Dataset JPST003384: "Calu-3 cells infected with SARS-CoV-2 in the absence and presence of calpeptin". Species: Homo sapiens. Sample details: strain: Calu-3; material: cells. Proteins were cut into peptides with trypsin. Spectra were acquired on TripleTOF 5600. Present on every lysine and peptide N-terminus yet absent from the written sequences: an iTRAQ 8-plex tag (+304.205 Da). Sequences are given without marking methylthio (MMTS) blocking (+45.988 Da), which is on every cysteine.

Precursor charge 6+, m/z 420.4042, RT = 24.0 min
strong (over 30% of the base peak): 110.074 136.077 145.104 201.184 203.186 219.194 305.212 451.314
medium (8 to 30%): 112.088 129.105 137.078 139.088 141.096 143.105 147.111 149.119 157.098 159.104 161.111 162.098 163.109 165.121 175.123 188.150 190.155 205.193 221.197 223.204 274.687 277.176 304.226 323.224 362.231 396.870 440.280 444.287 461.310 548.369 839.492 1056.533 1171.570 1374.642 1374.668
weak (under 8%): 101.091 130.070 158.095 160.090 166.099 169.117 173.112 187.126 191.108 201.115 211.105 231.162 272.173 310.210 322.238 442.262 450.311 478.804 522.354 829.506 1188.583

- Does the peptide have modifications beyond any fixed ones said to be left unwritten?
  None.

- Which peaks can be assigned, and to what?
  451.314  y1 +K
548.369  y2 +P
274.687  y2^2
461.310  b1 +R
231.162  b1^2
829.506  b4 +PRD
1188.583  b7 +EDD
396.870  b7^3
1374.668  b9 +AD
1056.533  b6-NH3
1171.570  b7-NH3
136.077  Imm-Y
305.212  whole tag

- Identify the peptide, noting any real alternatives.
  1. RPRDEDDADYKPK (very strong)